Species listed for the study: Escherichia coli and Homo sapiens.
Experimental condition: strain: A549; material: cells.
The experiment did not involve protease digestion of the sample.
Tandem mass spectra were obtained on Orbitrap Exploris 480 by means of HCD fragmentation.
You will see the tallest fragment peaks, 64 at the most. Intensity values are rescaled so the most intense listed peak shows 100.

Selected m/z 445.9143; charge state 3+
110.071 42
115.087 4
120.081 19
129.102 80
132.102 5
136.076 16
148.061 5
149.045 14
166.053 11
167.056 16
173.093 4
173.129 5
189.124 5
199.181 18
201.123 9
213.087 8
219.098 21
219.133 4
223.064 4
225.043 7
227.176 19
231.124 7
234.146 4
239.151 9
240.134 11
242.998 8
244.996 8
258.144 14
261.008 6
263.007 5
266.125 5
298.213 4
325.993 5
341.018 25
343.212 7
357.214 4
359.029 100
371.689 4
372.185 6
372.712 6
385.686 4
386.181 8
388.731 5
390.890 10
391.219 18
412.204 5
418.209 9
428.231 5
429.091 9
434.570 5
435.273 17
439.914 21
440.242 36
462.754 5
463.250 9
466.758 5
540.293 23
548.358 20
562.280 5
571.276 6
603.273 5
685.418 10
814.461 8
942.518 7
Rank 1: QKHQEHILRF
Probability correct: 99%
PTMs: none; Molecular formula: C60H94N20O15; Calculated monoisotopic mass: 1334.7208 Da; Backbone bonds with an ion: 6 of 9; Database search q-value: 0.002; Neutral mass: 1334.721 Da
Peak assignments:
ion	m/z
imm H	110.07
b2-H2O 2+	120.08
b2-H2O	239.15
b2-NH3	240.13
y5 2+	343.21
b6-H2O 2+	385.69
b6-NH3 2+	386.18
y3	435.27
precursor-H2O 3+	439.91
precursor-NH3 3+	440.24
y7-H2O 2+	462.75
y7-NH3 2+	463.25
y8 2+	540.29
y4	548.36
y5	685.42
y6	814.46
y7	942.52